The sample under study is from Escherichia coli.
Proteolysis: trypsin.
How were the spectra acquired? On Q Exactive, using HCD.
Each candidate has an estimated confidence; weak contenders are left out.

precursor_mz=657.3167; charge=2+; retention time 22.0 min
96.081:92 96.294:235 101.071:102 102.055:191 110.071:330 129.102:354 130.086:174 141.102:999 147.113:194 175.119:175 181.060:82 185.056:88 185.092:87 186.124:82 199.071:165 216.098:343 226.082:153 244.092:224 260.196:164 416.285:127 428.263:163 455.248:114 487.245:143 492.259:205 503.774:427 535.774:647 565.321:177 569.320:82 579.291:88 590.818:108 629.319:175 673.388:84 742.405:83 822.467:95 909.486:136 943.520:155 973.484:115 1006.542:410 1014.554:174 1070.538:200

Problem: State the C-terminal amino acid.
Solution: Arginine (R)

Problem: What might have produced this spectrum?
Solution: NEPSGSLHGLM[Oxidation]R [secure]

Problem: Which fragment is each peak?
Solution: 175.119 y1, 492.259 y4, 629.319 y5, 742.405 y6, 973.484 y9, 487.245 y9²⁺, 1070.538 y10, 535.774 y10²⁺, 244.092 b2, 428.263 y4-CH4SO, 565.321 y5-CH4SO, 909.486 y9-CH4SO, 455.248 y9-CH4SO²⁺, 1006.542 y10-CH4SO, 503.774 y10-CH4SO²⁺, 226.082 b2-H2O, 216.098 a2, 579.291 int PSGSLH, 102.055 immonium E, 110.071 immonium H

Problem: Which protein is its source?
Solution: Threonine--tRNA ligase (thrS, Q8XE27), residues 364 to 375.

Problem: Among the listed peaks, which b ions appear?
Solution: b2.

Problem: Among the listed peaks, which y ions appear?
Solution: y1, y4, y5, y6, y9 and y10.